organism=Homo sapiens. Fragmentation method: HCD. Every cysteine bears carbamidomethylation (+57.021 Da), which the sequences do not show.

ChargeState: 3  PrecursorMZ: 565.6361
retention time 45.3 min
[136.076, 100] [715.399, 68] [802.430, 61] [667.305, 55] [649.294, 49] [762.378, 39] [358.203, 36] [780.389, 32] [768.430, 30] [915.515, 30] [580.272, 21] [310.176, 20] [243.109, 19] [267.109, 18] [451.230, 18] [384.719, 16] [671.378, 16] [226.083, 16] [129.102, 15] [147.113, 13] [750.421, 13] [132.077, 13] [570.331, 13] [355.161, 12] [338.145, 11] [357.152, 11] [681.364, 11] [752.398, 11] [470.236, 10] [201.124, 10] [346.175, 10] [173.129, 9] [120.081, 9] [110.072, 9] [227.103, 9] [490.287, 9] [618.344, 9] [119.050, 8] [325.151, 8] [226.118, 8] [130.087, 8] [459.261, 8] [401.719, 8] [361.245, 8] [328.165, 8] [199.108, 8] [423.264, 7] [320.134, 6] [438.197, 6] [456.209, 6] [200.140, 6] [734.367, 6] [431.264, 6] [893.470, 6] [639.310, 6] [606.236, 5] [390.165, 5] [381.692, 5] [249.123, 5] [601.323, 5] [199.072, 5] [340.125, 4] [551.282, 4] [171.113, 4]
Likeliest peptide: HEALESILSPQETLK (0.99)
Mods: none
Mass error: -1.3 ppm
Explained intensity: 60%
Cleavages seen: 12 of 14
Protein: Mitochondrial genome maintenance exonuclease 1 (MGME1, Q9BQP7)
Organism: Homo sapiens
Residues the ladder does not order: H1-E2, T13-L14
Marked peaks: 110.072 (imm H); 129.102 (y1-H2O); 130.087 (y1-NH3); 147.113 (y1); 173.129 (internal SI-CO); 201.124 (internal SI); 226.118 (b4 2+); 267.109 (b2); 320.134 (b3-H2O); 325.151 (b6-H2O 2+); 338.145 (b3); 355.161 (internal PQE); 358.203 (y6 2+); 361.245 (y3); 381.692 (b7-H2O 2+); 401.719 (y7 2+); 451.230 (b4); 456.209 (internal PQET); 490.287 (y4); 580.272 (b5); 601.323 (y5-NH3); 618.344 (y5); 639.310 (a6); 649.294 (b6-H2O); 667.305 (b6); 715.399 (y6); 752.398 (a7); 762.378 (b7-H2O); 780.389 (b7); 802.430 (y7); 893.470 (b8); 915.515 (y8)